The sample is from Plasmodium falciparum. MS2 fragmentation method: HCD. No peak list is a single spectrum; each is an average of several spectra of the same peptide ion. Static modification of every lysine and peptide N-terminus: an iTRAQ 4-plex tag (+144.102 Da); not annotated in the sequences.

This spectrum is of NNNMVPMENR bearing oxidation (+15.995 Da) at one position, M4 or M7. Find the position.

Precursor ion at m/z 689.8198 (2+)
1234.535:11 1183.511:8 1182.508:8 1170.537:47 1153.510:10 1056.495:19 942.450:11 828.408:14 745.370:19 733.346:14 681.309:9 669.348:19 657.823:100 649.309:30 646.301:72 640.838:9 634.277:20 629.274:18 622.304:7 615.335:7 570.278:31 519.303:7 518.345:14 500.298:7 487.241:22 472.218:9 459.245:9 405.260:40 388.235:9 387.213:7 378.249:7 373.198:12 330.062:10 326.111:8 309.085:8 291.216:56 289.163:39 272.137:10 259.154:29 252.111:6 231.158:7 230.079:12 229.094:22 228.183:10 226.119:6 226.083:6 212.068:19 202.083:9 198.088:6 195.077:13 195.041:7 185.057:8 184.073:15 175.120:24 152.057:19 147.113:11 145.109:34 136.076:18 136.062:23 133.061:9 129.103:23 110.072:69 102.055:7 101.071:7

The signal assigned to b4 at 634.277, y5 at 646.301 and y6 at 745.370 is compatible with M4 and not with M7. The modification lies on M4, hence NNNM[Oxidation]VPMENR.

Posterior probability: 99%
Identified fragments: 102.055: imm(E) | 145.109: tag ion | 175.120: y1 | 231.158: a1 | 259.154: b1 | 272.137: y2-NH3 | 289.163: y2 | 373.198: b2 | 459.245: a3 | 487.241: b3 | 570.278: b4-CH4SO | 629.274: y5-NH3 | 634.277: b4 | 646.301: y5 | 657.823: p-CH4SO^2 | 669.348: b5-CH4SO | 681.309: p-NH3^2 | 733.346: b5 | 745.370: y6 | 828.408: y7-CH4SO | 942.450: y8-CH4SO | 1056.495: y9-CH4SO